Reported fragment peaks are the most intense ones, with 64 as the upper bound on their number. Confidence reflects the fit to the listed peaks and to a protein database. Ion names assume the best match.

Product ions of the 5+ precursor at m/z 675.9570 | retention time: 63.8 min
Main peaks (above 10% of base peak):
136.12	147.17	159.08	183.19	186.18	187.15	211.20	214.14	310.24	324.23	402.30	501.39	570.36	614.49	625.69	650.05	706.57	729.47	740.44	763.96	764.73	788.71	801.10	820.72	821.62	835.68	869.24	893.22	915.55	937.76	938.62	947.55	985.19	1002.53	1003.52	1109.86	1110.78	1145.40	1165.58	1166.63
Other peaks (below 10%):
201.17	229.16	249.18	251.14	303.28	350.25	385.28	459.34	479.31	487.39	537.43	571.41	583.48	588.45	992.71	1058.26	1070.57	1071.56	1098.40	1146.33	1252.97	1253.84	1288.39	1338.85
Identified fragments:
m/z 147.17: y1 +K
m/z 310.24: y2 +Y
m/z 937.76: y16++
m/z 625.69: y16+++
m/z 1058.26: y18++ +LQ
m/z 1109.86: y19++ +C
m/z 740.44: y19+++
m/z 1145.40: y20++ +A
m/z 763.96: y20+++
m/z 1252.97: y22++ +SQ
m/z 835.68: y22+++
m/z 1288.39: y23++ +A
m/z 1338.85: y24++ +T
m/z 893.22: y24+++
m/z 214.14: b2 +NV
m/z 537.43: b5 +PIL
m/z 1070.57: b10-NH3
m/z 1002.53: b19-H2O++
m/z 186.18: a2
m/z 820.72: b15++ or y14++
m/z 869.24: y15++ or b16++
m/z 947.55: b26+++ or y25+++
m/z 985.19: y26+++ or b27+++
m/z 992.71: y8 or y17-H2O++
m/z 136.12: Imm-Y
Peptide call: NVPILYTASQACLQHPDVAAYKANRDLIYK (confidence 99%)
Mods: none
Mass error: +1.2 ppm
Protein match: Catenin alpha-1 (Ctnna1, P26231)
Taxon: Mus musculus
Order taken from the database: N1-V2, P3-L5, S9-Q10, L13-Q14, H15-I28

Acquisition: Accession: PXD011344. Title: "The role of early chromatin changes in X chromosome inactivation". The origin of the sample is Mus musculus. Proteolysis was carried out with trypsin. Fragmentation: HCD; instrument: Orbitrap Fusion. Fragment tolerance: 0.5 m/z.